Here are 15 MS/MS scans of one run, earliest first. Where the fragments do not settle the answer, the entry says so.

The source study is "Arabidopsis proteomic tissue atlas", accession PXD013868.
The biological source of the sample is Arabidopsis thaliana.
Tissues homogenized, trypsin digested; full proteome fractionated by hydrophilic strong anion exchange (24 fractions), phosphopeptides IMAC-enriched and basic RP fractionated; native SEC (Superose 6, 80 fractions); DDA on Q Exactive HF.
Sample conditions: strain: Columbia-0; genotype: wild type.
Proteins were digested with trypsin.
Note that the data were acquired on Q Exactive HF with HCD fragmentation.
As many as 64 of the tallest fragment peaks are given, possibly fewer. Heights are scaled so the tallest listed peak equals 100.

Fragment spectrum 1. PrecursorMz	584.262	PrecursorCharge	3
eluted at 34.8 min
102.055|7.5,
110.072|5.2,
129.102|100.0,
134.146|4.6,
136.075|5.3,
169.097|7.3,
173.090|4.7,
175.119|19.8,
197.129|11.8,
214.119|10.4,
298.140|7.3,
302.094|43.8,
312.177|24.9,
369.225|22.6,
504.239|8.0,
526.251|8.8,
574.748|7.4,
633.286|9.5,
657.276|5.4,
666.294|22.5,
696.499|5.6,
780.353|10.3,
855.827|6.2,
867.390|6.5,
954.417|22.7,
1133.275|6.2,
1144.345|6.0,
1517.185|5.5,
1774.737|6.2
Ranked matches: not identified

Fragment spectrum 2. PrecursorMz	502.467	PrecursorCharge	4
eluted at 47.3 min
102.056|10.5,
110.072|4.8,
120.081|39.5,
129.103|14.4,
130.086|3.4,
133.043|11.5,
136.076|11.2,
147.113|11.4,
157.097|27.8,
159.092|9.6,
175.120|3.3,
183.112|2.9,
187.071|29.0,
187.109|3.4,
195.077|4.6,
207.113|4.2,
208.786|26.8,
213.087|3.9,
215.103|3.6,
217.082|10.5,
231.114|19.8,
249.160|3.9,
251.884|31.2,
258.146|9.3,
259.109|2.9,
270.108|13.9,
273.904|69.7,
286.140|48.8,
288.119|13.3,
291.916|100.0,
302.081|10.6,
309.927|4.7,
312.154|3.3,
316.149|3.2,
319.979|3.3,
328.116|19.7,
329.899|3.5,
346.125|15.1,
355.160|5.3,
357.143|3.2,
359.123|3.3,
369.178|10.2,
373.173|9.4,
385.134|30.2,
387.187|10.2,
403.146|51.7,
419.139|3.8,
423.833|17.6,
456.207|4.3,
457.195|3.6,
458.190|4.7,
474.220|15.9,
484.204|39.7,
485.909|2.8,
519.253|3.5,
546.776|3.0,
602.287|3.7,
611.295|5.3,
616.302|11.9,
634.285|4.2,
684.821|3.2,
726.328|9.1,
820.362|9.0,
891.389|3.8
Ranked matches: not identified

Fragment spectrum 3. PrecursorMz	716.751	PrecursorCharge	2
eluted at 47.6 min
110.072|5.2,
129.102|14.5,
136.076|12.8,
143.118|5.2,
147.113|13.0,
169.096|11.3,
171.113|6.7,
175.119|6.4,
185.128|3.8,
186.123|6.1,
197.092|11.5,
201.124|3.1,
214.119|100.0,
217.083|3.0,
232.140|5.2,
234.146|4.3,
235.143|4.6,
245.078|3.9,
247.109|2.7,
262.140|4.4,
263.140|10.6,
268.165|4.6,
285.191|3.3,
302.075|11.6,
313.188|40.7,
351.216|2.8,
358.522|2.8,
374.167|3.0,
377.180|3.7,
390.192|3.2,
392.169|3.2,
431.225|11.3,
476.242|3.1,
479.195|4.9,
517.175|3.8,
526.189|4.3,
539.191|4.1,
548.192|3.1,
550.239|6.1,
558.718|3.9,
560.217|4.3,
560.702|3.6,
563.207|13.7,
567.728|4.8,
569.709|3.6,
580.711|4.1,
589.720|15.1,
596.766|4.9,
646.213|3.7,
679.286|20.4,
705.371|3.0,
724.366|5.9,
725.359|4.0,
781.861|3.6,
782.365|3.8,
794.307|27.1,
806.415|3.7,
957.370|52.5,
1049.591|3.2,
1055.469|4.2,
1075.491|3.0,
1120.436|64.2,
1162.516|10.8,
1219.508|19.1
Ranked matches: unknown

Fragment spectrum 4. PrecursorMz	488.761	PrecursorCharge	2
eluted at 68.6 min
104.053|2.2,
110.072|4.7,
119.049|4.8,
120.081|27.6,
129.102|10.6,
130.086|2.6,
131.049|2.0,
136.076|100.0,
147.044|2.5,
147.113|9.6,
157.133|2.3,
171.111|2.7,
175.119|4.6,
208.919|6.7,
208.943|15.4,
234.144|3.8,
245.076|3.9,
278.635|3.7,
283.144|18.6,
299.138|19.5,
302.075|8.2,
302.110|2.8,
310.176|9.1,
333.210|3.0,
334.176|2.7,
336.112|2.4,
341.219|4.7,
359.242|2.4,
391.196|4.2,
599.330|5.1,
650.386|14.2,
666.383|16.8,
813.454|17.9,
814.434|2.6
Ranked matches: {"YFGYLVSK": 0.85}
Assignments:
immonium F 120.081
y1-H2O+ 129.102
y1-NH3+ 130.086
immonium Y 136.076
y1+ 147.113
y2+ 234.144
a2+ 283.144
y3+ 333.210
GYL internal 334.176
y6+ 666.383
y7+ 813.454

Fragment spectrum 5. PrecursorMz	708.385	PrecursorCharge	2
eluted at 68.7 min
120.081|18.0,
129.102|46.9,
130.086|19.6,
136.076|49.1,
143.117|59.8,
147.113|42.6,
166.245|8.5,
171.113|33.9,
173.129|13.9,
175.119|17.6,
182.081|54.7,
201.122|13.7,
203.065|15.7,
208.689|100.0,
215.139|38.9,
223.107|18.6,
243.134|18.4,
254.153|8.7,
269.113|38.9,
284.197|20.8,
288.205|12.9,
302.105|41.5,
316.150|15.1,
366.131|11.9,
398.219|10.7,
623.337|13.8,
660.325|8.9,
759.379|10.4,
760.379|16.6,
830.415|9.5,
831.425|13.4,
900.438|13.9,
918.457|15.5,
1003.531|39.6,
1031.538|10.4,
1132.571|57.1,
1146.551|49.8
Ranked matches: no confident match

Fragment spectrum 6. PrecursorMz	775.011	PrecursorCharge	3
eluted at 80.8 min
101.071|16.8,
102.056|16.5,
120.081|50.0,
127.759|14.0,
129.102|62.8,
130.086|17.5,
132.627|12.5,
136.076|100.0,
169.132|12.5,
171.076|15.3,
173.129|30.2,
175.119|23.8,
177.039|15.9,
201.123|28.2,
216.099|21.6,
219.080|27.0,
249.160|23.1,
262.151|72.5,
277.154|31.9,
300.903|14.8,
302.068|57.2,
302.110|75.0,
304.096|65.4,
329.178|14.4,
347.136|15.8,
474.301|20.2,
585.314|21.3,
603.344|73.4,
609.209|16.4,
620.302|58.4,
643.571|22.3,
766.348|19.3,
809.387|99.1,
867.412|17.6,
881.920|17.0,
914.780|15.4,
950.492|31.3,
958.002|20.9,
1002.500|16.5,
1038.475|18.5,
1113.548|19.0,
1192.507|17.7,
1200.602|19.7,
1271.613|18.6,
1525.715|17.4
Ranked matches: unidentified

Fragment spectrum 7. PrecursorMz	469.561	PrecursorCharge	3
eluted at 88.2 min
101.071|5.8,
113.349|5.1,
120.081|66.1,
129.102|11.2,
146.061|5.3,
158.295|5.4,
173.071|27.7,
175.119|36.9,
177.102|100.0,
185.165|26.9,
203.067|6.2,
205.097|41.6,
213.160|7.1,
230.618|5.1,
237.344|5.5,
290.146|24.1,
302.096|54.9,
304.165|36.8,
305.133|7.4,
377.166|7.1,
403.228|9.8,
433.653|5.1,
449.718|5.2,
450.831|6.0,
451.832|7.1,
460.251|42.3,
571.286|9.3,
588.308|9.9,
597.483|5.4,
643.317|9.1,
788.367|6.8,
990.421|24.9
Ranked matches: not identified

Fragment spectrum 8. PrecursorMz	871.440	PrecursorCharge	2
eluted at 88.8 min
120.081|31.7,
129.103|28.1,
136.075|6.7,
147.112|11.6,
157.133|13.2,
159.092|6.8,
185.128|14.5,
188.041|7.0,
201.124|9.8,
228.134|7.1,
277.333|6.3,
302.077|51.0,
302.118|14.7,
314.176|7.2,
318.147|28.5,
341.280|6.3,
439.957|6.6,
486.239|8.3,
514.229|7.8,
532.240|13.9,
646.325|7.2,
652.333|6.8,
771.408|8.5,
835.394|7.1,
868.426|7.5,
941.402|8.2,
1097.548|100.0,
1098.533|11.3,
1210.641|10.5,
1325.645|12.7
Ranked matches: {"IGM(+15.99)VDLPDNPDGELIK": 0.90}
Assignments:
y1-H2O+ 129.103
y1+ 147.112
b3+ 318.147
b5-H2O+ 514.229
b5+ 532.240
y8-NH3+ 868.426
y10+ 1097.548
y11+ 1210.641
y12+ 1325.645

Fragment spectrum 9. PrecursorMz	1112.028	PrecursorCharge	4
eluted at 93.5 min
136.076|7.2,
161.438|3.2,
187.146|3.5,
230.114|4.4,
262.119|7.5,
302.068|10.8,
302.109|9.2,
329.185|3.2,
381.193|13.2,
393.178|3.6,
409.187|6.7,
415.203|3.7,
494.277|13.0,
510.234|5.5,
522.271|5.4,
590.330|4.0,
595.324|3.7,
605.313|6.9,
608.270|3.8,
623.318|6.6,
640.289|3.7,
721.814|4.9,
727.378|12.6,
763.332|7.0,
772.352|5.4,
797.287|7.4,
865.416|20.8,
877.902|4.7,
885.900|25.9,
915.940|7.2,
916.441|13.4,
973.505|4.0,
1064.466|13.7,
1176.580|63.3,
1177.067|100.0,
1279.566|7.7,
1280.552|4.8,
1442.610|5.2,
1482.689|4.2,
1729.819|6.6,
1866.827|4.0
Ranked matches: no reliable match

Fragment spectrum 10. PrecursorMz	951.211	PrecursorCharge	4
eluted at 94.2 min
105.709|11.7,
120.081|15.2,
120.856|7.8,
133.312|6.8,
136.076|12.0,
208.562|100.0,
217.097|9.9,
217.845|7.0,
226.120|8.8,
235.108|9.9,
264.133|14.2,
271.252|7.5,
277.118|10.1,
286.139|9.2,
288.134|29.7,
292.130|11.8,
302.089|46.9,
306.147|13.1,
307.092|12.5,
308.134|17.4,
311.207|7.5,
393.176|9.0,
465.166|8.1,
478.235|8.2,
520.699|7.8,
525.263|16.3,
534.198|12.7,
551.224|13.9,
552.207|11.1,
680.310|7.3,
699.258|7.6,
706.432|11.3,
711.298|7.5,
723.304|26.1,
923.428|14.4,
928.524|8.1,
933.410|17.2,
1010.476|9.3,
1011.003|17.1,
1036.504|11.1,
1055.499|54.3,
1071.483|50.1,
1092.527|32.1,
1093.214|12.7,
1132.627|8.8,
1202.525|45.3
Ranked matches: no reliable match

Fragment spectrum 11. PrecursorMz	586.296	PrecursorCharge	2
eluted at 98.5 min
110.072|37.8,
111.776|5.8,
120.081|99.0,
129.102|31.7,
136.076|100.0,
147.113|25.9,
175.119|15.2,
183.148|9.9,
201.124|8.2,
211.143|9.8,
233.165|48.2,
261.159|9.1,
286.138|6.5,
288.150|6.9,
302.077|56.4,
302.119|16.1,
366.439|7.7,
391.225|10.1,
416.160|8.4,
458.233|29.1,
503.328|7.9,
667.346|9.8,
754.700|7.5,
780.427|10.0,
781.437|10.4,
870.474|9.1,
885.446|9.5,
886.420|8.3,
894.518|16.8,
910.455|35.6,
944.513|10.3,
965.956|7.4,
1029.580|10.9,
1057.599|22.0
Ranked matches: no confident match

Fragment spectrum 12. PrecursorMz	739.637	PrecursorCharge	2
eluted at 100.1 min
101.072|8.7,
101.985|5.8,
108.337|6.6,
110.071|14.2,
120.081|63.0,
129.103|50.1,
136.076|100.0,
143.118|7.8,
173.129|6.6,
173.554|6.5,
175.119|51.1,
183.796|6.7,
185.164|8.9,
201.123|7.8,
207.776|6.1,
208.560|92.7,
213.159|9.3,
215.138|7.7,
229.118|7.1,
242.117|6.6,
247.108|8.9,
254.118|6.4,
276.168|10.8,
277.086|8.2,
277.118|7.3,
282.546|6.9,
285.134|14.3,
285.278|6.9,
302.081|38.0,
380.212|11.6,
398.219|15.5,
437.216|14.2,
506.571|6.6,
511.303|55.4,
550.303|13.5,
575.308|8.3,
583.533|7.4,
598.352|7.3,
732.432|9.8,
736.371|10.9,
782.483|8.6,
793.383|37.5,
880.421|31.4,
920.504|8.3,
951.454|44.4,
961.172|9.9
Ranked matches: unknown

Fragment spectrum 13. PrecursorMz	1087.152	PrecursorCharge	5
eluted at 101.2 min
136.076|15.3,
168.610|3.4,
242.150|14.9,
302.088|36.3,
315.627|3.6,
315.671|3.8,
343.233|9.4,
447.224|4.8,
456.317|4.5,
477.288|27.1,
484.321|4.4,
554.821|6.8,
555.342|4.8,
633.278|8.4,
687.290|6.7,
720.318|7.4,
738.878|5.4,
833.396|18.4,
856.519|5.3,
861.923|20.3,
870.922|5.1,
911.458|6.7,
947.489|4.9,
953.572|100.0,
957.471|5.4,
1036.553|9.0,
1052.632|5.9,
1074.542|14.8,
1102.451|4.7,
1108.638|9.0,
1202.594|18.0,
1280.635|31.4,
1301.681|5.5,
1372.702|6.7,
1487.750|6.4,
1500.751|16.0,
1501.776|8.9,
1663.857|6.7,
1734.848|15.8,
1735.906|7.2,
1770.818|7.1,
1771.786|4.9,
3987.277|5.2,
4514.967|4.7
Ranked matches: unknown

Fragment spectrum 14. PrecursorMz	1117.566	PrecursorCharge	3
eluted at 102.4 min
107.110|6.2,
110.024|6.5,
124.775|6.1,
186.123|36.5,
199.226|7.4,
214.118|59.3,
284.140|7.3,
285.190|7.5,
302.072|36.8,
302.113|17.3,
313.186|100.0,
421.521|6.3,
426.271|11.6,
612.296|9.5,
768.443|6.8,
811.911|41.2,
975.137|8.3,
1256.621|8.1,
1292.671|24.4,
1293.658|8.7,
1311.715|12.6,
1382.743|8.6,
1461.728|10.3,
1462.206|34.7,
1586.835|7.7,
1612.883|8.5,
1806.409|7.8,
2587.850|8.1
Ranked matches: unassigned

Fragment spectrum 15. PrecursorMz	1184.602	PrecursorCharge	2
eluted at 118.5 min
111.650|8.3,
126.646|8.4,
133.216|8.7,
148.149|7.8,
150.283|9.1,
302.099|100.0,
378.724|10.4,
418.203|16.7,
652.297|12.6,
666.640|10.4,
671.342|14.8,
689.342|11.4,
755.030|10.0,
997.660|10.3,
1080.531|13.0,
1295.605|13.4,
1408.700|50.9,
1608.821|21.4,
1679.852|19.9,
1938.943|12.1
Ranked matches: {"AAFGLGTAATVLNTSLFTVDGGER": 0.90}
Assignments:
y4+ 418.203
b8-H2O+ 671.342
y10+ 1080.531
y12+ 1295.605
y13+ 1408.700
y15+ 1608.821
y16+ 1679.852